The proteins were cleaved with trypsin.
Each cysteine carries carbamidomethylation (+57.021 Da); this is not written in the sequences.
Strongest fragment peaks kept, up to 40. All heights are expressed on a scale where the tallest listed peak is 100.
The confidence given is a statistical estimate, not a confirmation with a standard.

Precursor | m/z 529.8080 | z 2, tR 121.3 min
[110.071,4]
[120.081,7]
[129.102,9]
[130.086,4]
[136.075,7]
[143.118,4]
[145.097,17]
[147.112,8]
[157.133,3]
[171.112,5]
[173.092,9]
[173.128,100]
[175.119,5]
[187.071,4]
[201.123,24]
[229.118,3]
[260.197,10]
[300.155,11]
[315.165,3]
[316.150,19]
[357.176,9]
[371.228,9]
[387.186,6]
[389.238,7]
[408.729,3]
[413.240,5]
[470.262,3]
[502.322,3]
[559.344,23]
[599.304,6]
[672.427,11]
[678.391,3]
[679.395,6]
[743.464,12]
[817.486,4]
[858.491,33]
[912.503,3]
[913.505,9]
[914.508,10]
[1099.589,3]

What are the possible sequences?
SLDAIGIEIK [0.99]

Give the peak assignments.
m/z 129.102: y1-H2O
m/z 130.086: y1-NH3
m/z 143.118: internal IG-CO
m/z 147.112: y1
m/z 171.112: internal IG
m/z 173.128: a2
m/z 187.071: internal DA
m/z 201.123: b2
m/z 229.118: internal LD
m/z 260.197: y2
m/z 300.155: internal LDA
m/z 316.150: b3
m/z 357.176: internal DAIG
m/z 371.228: y3-H2O
m/z 387.186: b4
m/z 389.238: y3
m/z 413.240: internal LDAI
m/z 502.322: y4
m/z 559.344: y5
m/z 672.427: y6
m/z 743.464: y7
m/z 858.491: y8
m/z 912.503: b9

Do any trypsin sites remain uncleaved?
The peptide contains none.

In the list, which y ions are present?
y1, y2, y3, y4, y5, y6, y7 and y8.